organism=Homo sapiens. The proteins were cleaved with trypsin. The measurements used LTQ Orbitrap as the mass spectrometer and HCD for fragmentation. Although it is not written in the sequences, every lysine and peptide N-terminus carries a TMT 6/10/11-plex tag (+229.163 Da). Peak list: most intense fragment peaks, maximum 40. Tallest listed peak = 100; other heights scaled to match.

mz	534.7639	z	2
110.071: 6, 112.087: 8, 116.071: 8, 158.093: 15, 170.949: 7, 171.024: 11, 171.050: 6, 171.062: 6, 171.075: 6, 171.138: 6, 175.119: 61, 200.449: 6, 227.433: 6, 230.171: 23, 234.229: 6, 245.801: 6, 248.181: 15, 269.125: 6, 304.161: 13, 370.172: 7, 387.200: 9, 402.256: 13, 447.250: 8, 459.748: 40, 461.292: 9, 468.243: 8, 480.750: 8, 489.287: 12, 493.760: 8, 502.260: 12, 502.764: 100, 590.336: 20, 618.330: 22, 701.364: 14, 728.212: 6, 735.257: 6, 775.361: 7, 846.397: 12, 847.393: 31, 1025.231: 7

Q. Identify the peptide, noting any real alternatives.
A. TASEM(ox)ER - 98%

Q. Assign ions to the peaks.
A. {"imm R-NH3": 112.087, "y1-NH3": 158.093, "y1": 175.119, "tag ion": 230.171, "y2": 304.161, "y3-CH4SO": 387.200, "b2": 402.256, "a3": 461.292, "b3": 489.287, "precursor-CH4SO^2": 502.764, "a4": 590.336, "b4": 618.330, "b5-CH4SO": 701.364}

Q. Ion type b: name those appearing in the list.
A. b2, b3 and b4.

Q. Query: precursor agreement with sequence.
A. The mass error is +1.2 ppm, as the calculated m/z is 534.7633.

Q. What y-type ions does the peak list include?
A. y1 and y2.